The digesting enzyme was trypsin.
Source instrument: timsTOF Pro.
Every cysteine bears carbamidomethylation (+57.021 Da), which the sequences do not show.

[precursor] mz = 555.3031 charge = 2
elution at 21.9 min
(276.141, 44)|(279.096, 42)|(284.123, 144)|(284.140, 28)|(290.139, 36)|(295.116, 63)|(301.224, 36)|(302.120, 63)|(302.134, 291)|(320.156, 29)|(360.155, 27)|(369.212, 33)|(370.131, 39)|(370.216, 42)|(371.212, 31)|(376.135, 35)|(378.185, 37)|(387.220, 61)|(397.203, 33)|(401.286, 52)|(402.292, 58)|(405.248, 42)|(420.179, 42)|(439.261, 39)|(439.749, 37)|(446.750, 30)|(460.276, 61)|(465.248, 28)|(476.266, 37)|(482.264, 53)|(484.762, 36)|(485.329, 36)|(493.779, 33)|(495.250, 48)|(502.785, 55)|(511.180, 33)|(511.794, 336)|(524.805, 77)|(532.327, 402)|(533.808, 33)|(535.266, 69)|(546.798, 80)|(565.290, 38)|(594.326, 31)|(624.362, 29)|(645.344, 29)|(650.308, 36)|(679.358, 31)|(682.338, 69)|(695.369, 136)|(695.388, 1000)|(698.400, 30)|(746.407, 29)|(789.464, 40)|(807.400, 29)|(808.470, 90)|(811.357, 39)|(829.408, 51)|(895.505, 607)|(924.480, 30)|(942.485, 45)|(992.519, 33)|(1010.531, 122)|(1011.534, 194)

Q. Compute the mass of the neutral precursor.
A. 1108.592 Da, i.e. (m/z − 1.00728) × 2.

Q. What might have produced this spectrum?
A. VDSLYMLLR - 99%

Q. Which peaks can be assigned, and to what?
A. b3-H2O 284.12, b3 302.13, b4-H2O 397.20, y3 401.29, y4 532.33, y5 695.39, y6 808.47, y7 895.51, y8-H2O 992.52, y8 1010.53

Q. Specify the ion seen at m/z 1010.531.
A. The ion observed at m/z 1010.531 is y8. It represents the last 8 residues (DSLYMLLR), charge 1+.

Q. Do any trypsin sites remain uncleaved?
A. The peptide contains none.

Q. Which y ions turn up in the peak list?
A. y3, y4, y5, y6, y7 and y8.

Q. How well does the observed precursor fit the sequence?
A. Theory gives m/z 555.3048; the error is then -3.1 ppm.